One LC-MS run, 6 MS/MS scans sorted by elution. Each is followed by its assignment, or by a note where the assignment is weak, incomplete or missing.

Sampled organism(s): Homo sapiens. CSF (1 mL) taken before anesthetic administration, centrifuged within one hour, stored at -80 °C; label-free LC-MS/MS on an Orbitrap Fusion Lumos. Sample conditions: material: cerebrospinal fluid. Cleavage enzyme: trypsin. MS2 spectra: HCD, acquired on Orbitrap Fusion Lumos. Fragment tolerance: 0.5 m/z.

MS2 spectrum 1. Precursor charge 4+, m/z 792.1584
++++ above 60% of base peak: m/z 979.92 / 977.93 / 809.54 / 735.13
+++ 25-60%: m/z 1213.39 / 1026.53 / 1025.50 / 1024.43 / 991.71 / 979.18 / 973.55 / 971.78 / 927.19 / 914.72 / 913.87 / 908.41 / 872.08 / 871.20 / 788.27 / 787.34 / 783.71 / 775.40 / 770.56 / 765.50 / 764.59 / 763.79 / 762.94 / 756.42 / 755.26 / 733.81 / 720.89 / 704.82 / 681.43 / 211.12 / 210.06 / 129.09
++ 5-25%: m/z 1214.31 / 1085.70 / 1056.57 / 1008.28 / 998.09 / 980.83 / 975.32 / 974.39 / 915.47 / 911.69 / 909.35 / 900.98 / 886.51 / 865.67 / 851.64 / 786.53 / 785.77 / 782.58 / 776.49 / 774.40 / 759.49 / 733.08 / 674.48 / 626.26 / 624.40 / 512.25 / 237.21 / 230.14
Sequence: TQPVQGEPSAPKLEGQ(deam)MGEDGNSIKVNLIK
Reliability: 0.30
Alternatives: TQPVQ(deam)GEPSAPKLEGQMGEDGNSIKVNLIK (0.20); TQPVQGEPSAPKLEGQMGEDGNSIKVNLIK selected as M+1 (0.05)
Peak labels (first sequence): {"y7-H2O or y23³⁺": 809.54, "y28³⁺": 979.92, "y18²⁺": 973.55, "y23²⁺": 1213.39, "y1-H2O": 129.09, "b2": 230.14, "y14²⁺": 759.49, "y10": 1085.70}

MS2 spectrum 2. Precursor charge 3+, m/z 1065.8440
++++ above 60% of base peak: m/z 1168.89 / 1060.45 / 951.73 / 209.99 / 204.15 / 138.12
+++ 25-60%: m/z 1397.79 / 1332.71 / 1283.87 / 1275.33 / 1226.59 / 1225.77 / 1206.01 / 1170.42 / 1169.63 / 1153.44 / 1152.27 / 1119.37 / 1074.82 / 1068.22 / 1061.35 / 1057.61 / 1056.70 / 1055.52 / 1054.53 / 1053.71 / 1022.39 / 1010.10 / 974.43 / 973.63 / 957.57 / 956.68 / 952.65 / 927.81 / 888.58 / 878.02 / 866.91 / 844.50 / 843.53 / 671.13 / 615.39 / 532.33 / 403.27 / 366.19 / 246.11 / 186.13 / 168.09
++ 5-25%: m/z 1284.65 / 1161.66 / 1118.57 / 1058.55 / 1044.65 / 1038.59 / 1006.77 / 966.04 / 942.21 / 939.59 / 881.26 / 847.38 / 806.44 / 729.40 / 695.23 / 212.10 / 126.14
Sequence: MNNGDVDLTSDRYSMVGGNLVIN(deam)NPDKQK
Reliability: 0.65
Alternatives: MNNGDVDLTSDRYSMVGGNLVINN(deam)PDKQK (0.25)
Peak labels (first sequence): {"y2²⁺": 138.12, "y11": 1283.87, "y5": 615.39, "y9": 1056.70, "y24²⁺": 1332.71, "y28³⁺": 1022.39, "y8": 957.57, "y7": 844.50, "y10": 1169.63, "y22²⁺": 1225.77, "y3": 403.27, "y13": 1397.79, "b2": 246.11, "y12²⁺": 671.13, "b5": 532.33, "y6": 729.40, "y9-H2O": 1038.59, "y20²⁺": 1118.57, "y17²⁺ or y8-H2O": 939.59}

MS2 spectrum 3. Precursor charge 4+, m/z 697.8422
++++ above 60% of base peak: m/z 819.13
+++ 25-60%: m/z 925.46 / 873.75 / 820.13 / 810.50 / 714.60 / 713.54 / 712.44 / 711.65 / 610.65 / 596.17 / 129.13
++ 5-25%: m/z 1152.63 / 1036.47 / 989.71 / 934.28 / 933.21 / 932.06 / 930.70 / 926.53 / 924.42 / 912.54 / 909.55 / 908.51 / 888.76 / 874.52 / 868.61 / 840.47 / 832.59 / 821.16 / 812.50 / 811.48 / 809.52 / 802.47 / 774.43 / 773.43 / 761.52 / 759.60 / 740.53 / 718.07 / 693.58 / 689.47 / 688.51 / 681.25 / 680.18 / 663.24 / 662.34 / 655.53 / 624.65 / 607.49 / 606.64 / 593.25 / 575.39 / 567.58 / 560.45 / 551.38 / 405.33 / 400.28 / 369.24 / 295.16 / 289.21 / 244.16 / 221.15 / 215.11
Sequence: C(cam)KPVNTFVHEPLVDVQNVC(cam)FQ(deam)EK
Reliability: 0.55
Alternatives: C(cam)KPVNTFVHEPLVDVQ(deam)NVC(cam)FQEK (0.15); C(cam)KPVNTFVHEPLVDVQN(deam)VC(cam)FQEK (0.15)
Peak labels (first sequence): {"b14²⁺": 819.13, "y5": 712.44, "b12²⁺": 711.65, "y5 13C": 713.54, "y7": 925.46, "y1-H2O": 129.13, "b15²⁺": 868.61, "b13²⁺": 761.52, "y7-NH3": 908.51, "y9": 1152.63, "y12²⁺": 740.53, "b17²⁺": 989.71, "y7 13C": 926.53, "b2": 289.21, "y3": 405.33, "b11²⁺": 655.53, "b3-NH3": 369.24}

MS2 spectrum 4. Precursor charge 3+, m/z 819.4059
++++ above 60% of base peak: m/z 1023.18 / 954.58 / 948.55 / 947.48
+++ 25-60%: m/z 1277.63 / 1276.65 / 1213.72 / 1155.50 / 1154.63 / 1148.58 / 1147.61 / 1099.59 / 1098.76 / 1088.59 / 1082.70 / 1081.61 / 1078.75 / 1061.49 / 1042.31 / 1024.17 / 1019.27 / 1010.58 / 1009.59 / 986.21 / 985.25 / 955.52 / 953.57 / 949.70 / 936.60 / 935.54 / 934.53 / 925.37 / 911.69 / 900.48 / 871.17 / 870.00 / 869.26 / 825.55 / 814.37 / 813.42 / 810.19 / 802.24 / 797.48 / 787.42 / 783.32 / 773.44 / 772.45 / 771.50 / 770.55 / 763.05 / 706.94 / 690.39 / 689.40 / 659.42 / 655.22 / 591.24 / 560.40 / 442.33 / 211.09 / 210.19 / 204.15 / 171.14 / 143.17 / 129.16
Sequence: AVIQHFQEKVESLEQ(deam)EAANER
Reliability: 0.95
Alternatives: -
Modifications: deamidation on Q15
Error: -0.8 ppm
Residues whose order the peaks leave open: A1-V2, I3-Q4, F6-E8, S12-L13, E14-Q15, A17-R21
Peak labels: {"y17²⁺": 1023.18, "y8": 947.48, "y8 13C": 948.55, "y16²⁺": 954.58, "y10": 1147.61, "y5": 560.40, "y6": 689.40, "b9": 1081.61, "y11": 1276.65, "y10 13C": 1148.58, "b8": 953.57, "b2": 171.14, "y11 13C": 1277.63, "b8-H2O": 935.54, "b9 13C": 1082.70, "b10²⁺": 591.24, "y19³⁺": 763.05, "a2": 143.17}

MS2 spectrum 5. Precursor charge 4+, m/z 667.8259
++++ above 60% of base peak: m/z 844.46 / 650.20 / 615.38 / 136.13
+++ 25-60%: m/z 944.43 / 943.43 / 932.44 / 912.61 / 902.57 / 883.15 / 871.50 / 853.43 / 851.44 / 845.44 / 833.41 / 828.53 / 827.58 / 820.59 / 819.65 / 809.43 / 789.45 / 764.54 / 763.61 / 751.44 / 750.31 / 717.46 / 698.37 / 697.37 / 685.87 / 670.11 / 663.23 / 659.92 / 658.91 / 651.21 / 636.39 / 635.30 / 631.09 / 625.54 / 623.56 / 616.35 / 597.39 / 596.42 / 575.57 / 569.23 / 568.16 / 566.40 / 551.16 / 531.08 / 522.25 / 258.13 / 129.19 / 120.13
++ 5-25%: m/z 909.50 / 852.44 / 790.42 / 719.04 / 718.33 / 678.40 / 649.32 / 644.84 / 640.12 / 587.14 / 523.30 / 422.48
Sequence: AHQ(deam)LAIDTYQEFEETYIPKDQK
Reliability: 0.80
Alternatives: -
Peak labels: {"y5": 615.38, "Imm-Y": 136.13, "b5": 522.25, "b6": 635.30, "b7": 750.31, "y5 13C": 616.35, "b8-H2O": 833.41, "b8": 851.44, "y2-NH3": 258.13, "Imm-F": 120.13, "b5 13C": 523.30, "y14²⁺": 909.50}

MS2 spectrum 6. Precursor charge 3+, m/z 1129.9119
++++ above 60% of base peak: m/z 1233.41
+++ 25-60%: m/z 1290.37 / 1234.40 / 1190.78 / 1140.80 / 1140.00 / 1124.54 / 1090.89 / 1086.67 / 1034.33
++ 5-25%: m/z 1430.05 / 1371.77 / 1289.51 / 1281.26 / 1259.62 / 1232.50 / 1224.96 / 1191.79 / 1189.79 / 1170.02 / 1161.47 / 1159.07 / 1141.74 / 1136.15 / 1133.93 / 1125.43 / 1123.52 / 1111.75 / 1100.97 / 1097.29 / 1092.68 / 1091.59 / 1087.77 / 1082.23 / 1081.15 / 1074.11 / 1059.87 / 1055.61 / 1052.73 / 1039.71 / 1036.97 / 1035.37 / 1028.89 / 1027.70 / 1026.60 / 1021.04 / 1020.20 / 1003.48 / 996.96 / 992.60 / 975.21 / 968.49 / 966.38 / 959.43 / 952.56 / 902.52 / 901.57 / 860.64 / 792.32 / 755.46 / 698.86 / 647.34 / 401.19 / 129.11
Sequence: MPCAEDYLSVVLNQLCVLHEKTPVSDRVTK
Reliability: 0.90
Alternatives: -
Modifications: none
Error: +3.0 ppm
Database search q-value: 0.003
Residues whose order the peaks leave open: P2-D6, Y7-L8, N13-V17, E20-T22, P23-K30
Peak labels: {"y22²⁺": 1233.41, "y29³⁺": 1086.67, "y20²⁺": 1140.00, "y18²⁺": 1034.33, "y19²⁺": 1090.89, "y21²⁺": 1189.79, "y8": 901.57, "y11": 1259.62, "b18²⁺": 996.96, "y12²⁺": 698.86, "b7-H2O": 792.32, "y1-H2O": 129.11, "b6": 647.34, "y13²⁺": 755.46}